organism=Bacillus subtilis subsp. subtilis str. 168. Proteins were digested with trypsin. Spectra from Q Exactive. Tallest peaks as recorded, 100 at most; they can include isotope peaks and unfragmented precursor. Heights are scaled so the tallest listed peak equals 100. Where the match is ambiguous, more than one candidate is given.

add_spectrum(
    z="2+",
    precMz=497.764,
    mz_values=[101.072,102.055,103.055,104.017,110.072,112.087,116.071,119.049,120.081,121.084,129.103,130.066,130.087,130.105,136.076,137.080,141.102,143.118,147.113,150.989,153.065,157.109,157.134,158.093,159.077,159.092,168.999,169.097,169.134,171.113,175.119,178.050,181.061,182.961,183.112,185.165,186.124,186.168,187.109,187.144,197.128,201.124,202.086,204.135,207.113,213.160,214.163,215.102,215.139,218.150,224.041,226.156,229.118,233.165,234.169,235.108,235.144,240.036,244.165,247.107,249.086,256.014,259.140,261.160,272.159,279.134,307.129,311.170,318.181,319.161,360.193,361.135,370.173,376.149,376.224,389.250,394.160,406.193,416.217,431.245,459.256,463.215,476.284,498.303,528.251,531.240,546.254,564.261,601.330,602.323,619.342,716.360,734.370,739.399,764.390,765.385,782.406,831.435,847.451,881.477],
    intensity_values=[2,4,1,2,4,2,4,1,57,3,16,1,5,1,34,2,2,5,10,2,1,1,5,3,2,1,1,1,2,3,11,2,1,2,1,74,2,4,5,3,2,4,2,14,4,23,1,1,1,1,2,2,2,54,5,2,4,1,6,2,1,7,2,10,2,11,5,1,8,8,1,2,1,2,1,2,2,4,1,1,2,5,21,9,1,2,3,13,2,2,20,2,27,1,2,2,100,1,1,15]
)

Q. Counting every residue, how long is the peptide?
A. Residues: 10.

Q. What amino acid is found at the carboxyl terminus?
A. Lysine, written K.

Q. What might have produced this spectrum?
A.
1) FIGITGSN(deam)GK	near certain

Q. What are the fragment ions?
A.
mz,ion
120.081,immonium F
121.084,immonium F isotope
129.103,y1-H2O
130.087,y1-NH3
130.105,y1-H2O isotope
147.113,y1
186.124,y2-H2O
187.109,y2-NH3
204.135,y2
233.165,a2
234.169,a2 isotope
261.160,b2
272.159,internal GIT
318.181,b3
319.161,y3
361.135,internal TGSN(deam)
406.193,y4
463.215,y5
546.254,y6-H2O
564.261,y6
716.360,y8-H2O
734.370,y8
847.451,y9